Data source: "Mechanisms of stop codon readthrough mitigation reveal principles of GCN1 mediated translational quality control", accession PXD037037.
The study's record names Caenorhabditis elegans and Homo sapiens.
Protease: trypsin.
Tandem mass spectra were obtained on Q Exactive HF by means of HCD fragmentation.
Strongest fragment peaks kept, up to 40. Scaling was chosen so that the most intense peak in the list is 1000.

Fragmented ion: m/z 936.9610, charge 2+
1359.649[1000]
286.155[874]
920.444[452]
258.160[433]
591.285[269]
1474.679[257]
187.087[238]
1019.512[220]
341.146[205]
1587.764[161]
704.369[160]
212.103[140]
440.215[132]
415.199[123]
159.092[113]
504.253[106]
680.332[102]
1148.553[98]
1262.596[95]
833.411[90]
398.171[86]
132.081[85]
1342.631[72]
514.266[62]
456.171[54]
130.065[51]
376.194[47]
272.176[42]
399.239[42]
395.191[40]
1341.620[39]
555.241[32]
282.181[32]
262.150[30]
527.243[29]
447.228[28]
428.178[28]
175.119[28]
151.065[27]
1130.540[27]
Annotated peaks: {"175.12": "y_1", "262.15": "y_2", "376.19": "y_3", "447.23": "y_4", "504.25": "y_5", "591.29": "y_6", "704.37": "y_7", "833.41": "y_8", "920.44": "y_9", "1019.51": "y_10", "1148.55": "y_11", "1262.60": "y_12", "1359.65": "y_13", "680.33": "y_13(2+)", "1474.68": "y_14", "1587.76": "y_15", "286.16": "b_2", "399.24": "b_3", "514.27": "b_4", "1130.54": "y_11-H2O", "1342.63": "y_13-NH3", "258.16": "a_2", "212.10": "internal PN", "341.15": "internal PNE", "415.20": "internal WLD", "440.22": "internal LDPN", "456.17": "internal DPNE", "527.24": "internal PNEVS", "159.09": "immonium W"}
Candidate peptides:
1) VWLDPNEVSEISGANSR, confident, 99%
Modifications: none
Elemental formula: C80H125N23O29
Precursor mass error: +3.3 ppm
Explained intensity: 89%
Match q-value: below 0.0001
Taxon: Caenorhabditis elegans
Observed mass: 1871.907 Da